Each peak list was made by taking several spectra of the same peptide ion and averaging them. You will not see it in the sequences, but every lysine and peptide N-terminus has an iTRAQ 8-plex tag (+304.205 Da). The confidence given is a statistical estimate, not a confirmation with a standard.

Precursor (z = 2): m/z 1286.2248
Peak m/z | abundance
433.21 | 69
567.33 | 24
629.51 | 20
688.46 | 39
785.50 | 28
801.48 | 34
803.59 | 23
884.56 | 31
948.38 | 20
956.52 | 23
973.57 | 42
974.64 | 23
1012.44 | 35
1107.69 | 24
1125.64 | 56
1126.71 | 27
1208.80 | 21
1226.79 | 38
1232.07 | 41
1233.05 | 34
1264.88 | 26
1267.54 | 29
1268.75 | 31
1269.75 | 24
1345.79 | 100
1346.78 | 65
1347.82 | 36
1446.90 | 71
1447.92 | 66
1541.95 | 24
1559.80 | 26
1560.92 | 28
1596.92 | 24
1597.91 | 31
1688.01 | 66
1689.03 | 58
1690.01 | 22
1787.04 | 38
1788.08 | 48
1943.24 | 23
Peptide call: QPVGVVGAITPWNFPLAMITR, high
Intensity explained: 68%
Backbone bonds with an ion: 9 of 20
Organism: Arabidopsis thaliana
Stretches of unproven order: P2-V3, G4-V5, G7-A8, P11-N13, P15-R21
Fragment ions: y11 (1345.79), y12 (1446.90), b1 (433.21), y12 M+1 (1447.92), y15 (1688.01), y11 M+1 (1346.78), y15 M+1 (1689.03), b9 (1125.64), y16 M+1 (1788.08), y16 (1787.04), b10 (1226.79), b8 (1012.44), y7 (801.48), b6 (884.56), y13 M+1 (1560.92), b5 (785.50), b9 M+1 (1126.71), y13 (1559.80), y13-H2O (1541.95), b9-H2O (1107.69), y18 (1943.24), b10-H2O (1208.80), b3 (629.51), y8 (948.38)

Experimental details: Sample organism: Arabidopsis thaliana. The fragmentation method was CID. Fragment masses are of low resolution, good to about 0.5 m/z.